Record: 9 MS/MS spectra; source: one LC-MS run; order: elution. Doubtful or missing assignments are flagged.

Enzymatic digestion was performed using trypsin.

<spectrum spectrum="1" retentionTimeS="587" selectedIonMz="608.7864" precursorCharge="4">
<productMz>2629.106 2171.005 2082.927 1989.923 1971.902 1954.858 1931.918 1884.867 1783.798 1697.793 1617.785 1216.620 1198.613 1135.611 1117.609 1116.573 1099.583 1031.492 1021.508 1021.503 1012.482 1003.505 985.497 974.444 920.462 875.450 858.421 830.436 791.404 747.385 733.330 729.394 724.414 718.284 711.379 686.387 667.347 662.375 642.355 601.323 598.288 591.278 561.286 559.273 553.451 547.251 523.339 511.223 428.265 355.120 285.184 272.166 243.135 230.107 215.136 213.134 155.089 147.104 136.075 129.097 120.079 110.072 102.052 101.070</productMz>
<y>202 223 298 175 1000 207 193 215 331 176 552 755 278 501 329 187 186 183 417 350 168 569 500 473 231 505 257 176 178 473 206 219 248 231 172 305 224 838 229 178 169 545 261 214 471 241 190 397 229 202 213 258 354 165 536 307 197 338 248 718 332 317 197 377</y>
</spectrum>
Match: RPSLSTSTSNDMM(+15.99)VDEPHGVPR as its M+3 isotope (toss-up) / RPSLSTSTSNDM(+15.99)MVDEPHGVPR as its M+3 isotope (toss-up)
The doubt is over which residue is modified.
Interpreted peaks, assuming the first: y(4) = 428.27, y(6) +PH = 662.38, y(7) +E = 791.40, b(6) = 642.36, b(7) +S = 729.39, b(8) +T = 830.44, b(10) +SN = 1031.49, b(7)-H2O = 711.38, H immonium = 110.07

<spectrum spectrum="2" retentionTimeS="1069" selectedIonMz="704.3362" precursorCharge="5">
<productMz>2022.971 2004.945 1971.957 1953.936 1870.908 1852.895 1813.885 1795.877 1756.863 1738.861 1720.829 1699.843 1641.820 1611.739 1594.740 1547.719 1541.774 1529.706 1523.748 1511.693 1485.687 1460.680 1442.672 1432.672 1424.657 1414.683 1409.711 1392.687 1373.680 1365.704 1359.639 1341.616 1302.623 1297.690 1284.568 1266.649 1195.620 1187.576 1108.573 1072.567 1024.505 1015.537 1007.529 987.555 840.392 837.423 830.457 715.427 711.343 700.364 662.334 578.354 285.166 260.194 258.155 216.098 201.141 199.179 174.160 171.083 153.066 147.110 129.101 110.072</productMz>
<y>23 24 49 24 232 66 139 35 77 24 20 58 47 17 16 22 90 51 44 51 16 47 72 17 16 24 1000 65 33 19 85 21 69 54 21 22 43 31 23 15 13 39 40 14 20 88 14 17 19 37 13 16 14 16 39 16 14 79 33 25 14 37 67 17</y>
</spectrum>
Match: LITHIHDGQGN(+0.98)DGTSTGGGGTQDYFQRPTSGTLK (very likely)
Chemical formula: C148H229N45O55; Calculated mass: 3516.6506 Da
Interpreted peaks: y(2) +LK = 260.19, y(9) = 987.56, y(11) +YF = 1297.69, y(14) +TQD = 1641.82, b(6) = 715.43, b(7) +D = 830.46, b(9) +GQ = 1015.54, b(10) +G = 1072.57, b(11) +N(+0.98) = 1187.58, b(12) +D = 1302.62, b(13) +G = 1359.64, b(14) +T = 1460.68, b(15) +S = 1547.72, y(13)-NH3 = 1523.75, y(16)-NH3 = 1738.86, y(17)-NH3 = 1795.88, y(18)-NH3 = 1852.90, y(19)-NH3 = 1953.94, b(13)-H2O = 1341.62, b(14)-H2O = 1442.67, b(15)-H2O = 1529.71, a(2) = 199.18, internal TGG = 216.10, H immonium = 110.07

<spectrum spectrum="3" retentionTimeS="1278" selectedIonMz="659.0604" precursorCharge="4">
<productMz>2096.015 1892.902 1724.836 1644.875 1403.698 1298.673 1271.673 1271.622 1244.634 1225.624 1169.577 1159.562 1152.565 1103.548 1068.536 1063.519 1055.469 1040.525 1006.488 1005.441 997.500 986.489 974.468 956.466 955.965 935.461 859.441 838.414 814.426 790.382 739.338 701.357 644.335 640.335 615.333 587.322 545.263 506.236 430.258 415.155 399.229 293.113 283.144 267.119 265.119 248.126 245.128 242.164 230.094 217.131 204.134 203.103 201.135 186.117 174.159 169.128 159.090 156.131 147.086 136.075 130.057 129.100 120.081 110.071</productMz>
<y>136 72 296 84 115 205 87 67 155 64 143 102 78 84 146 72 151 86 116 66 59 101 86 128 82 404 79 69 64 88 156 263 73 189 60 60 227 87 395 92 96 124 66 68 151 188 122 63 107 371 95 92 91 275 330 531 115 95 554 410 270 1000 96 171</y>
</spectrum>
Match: LMYEGQWPSHPTAAGAPVGHDPEGK as its M+1 isotope (very likely)
Chemical formula: C117H170N32O36S; Calculated mass: 2631.2176 Da
Interpreted peaks: y(2) +GK = 204.13, y(5) +DPE = 545.26, y(7) +GH = 739.34, y(8) +V = 838.41, y(9) +P = 935.46, y(10) +A = 1006.49, y(11) +G = 1063.52, y(15) = 1403.70, y(18) +PSH = 1724.84, y(19)++ +W = 955.97, y(21) +GQ = 2096.02, b(2) +LM = 245.13, b(8) = 1005.44, y(19)-H2O = 1892.90, internal PVGHD = 506.24, H immonium = 110.07, Y immonium = 136.08, W immonium = 159.09, y(19)++ iso1 = 956.47

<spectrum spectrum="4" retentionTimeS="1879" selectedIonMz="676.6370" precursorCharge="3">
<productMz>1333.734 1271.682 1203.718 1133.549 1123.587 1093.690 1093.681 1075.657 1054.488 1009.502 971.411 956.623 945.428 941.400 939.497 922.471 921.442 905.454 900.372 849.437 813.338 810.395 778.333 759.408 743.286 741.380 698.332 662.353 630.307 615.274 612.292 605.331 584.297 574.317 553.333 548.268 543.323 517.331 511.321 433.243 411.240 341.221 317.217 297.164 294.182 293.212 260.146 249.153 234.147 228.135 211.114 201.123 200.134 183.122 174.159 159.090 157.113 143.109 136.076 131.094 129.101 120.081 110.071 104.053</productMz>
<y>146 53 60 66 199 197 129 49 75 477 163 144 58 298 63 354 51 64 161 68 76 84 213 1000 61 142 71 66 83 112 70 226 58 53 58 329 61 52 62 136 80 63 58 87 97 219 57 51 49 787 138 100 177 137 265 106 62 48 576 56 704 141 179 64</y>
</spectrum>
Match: KQDNEYYIASASDMDFK as its M+3 isotope (very likely)
Chemical formula: C88H129N21O32S; Calculated mass: 2023.8833 Da
Interpreted peaks: y(2) +FK = 294.18, y(7) = 813.34, y(8) +S = 900.37, y(9) +A = 971.41, b(5) = 615.27, b(6) +Y = 778.33, b(7) +Y = 941.40, b(8) +I = 1054.49, y(1)-H2O = 129.10, M immonium = 104.05, F immonium = 120.08, Y immonium = 136.08

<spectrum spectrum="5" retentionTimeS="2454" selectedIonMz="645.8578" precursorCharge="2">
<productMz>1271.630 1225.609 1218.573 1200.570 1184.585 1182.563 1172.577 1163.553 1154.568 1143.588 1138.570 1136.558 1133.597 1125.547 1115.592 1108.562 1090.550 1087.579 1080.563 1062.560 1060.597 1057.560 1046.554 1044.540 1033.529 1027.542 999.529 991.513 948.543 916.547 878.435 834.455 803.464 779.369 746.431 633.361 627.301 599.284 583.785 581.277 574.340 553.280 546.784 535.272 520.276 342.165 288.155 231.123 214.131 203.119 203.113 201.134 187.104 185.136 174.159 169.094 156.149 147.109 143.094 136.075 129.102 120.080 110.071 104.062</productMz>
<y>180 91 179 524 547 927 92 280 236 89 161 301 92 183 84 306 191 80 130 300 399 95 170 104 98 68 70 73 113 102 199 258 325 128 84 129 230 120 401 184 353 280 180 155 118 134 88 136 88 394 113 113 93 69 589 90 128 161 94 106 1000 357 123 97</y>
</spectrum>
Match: MVGSLGLLSSAGAK (very likely)
Chemical formula: C55H99N15O18S; Calculated mass: 1289.7013 Da
Interpreted peaks: y(6) = 520.28, y(7) +L = 633.36, y(8) +L = 746.43, y(9) +G = 803.46, y(10) +L = 916.55, y(12) +GS = 1060.60, y(1)-H2O = 129.10, a(2) = 203.12

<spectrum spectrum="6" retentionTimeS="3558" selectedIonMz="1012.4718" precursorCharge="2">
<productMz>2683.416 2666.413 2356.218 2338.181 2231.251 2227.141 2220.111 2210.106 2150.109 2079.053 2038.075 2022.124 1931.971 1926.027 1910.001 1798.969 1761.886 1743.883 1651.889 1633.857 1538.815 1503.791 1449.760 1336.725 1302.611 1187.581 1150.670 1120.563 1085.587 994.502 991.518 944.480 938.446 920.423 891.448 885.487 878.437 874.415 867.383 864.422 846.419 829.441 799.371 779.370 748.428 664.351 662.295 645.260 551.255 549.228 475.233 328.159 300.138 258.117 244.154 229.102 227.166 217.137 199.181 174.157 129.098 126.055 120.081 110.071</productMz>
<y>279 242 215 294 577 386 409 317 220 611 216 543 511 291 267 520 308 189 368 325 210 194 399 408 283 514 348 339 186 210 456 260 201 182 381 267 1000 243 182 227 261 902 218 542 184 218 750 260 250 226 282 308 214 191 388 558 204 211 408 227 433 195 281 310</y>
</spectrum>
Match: MLAGEAFDGWDPDLVTER as its M+2 isotope (toss-up)
Interpreted peaks: y(7) = 829.44, y(8) +D = 944.48, y(10) +GW = 1187.58, y(11) +D = 1302.61, a(2) = 217.14, F immonium = 120.08

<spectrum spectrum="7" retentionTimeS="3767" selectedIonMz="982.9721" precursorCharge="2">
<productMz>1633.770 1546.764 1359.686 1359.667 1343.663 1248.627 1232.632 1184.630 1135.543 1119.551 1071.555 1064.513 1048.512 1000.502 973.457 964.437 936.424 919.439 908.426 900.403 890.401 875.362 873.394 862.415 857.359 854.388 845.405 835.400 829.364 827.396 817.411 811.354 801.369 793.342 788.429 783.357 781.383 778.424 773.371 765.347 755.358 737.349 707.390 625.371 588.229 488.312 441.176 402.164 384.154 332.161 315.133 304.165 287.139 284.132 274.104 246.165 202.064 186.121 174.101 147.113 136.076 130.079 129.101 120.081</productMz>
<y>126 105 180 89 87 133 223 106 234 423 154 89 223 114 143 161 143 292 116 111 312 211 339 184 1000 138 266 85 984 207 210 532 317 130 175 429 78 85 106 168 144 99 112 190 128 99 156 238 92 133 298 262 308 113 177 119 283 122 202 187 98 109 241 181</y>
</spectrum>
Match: W(+31.99)LSGEQLAEMYHELVK (very likely)
Chemical formula: C88H133N21O28S; Calculated mass: 1963.9350 Da
Interpreted peaks: y(1) +K = 147.11, y(4) +ELV = 488.31, y(5) +H = 625.37, y(6) +Y = 788.43, y(8) +EM = 1048.51, y(9) +A = 1119.55, y(10) +L = 1232.63, y(13) +GEQ = 1546.76, y(14) +S = 1633.77, y(14)++ = 817.41, b(2) +W(+31.99)L = 332.16, y(1)-H2O = 129.10, y(11)-NH3 = 1343.66, b(7)-NH3 = 829.36, b(8)-NH3 = 900.40, a(2) = 304.17, internal SGE = 274.10, internal GEQ = 315.13, internal SGEQ = 402.16, Y immonium = 136.08

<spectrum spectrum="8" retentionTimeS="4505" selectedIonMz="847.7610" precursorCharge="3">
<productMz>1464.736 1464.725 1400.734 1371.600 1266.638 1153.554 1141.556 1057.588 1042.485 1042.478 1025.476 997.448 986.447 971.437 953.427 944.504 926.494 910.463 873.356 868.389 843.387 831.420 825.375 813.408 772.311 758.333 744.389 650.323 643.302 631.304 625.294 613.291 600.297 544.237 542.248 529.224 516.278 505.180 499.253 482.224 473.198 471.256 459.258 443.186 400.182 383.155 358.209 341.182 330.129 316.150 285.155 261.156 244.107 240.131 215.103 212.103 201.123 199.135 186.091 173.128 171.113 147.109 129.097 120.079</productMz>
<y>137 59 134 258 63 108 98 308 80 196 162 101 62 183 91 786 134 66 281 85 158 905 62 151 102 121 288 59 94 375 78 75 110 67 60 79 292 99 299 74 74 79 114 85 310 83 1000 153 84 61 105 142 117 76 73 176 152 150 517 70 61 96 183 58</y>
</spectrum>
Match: ANVDVTN(+0.98)QQAVDDLLLSLDGTPNK (likely) / ANVDVTNQ(+0.98)QAVDDLLLSLDGTPNK (long shot)
The doubt is over which residue is modified.
Interpreted peaks, assuming the first: y(2) +NK = 261.16, y(3) +P = 358.21, y(4) +T = 459.26, y(5) +G = 516.28, y(6) +D = 631.30, y(6)++ = 316.15, y(7) +L = 744.39, y(8) +S = 831.42, y(9) +L = 944.50, y(10) +L = 1057.59, y(13) +DDL = 1400.73, b(2) +AN = 186.09, b(3) +V = 285.16, b(4) +D = 400.18, b(5) +V = 499.25, b(6) +T = 600.30, b(8) +N(+0.98)Q = 843.39, b(9) +Q = 971.44, b(10) +A = 1042.48, b(11) +V = 1141.56, b(13) +DD = 1371.60, y(3)-NH3 = 341.18, y(6)-H2O = 613.29, y(8)-H2O = 813.41, y(9)-H2O = 926.49, b(4)-NH3 = 383.16, b(5)-NH3 = 482.22, b(8)-H2O = 825.38, b(9)-H2O = 953.43, a(5) = 471.26, internal AV = 171.11, internal VT-CO = 173.13, internal VT = 201.12, internal PN = 212.10, internal VD = 215.10, internal VDD = 330.13, internal N(+0.98)QQA = 443.19, internal TN(+0.98)QQ = 473.20

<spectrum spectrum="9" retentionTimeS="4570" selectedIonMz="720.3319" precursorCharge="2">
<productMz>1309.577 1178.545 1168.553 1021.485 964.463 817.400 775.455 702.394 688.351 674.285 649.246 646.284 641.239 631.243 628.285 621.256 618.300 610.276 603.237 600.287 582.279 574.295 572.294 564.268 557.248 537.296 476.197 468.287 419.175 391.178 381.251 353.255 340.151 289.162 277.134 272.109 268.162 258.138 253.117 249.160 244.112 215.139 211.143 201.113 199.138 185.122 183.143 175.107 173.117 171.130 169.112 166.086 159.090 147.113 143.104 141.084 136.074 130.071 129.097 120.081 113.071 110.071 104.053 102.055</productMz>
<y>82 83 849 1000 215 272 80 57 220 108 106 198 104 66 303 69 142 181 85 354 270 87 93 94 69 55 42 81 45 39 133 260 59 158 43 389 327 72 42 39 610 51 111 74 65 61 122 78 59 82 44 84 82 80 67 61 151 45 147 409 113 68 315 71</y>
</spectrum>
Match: (+26.02)-NMFGFENWVGGR (very likely)
Calculated mass: 1438.6452 Da
Interpreted peaks: y(3) +GGR = 289.16, y(6) +NWV = 688.35, y(7) +E = 817.40, y(8) +F = 964.46, y(9) +G = 1021.49, y(10) +F = 1168.55, b(2) +(+26.02)-NM = 272.11, b(3) +F = 419.18, b(4) +G = 476.20, a(1) = 113.07, a(2) = 244.11, a(3) = 391.18, E immonium = 102.06, M immonium = 104.05, F immonium = 120.08, W immonium = 159.09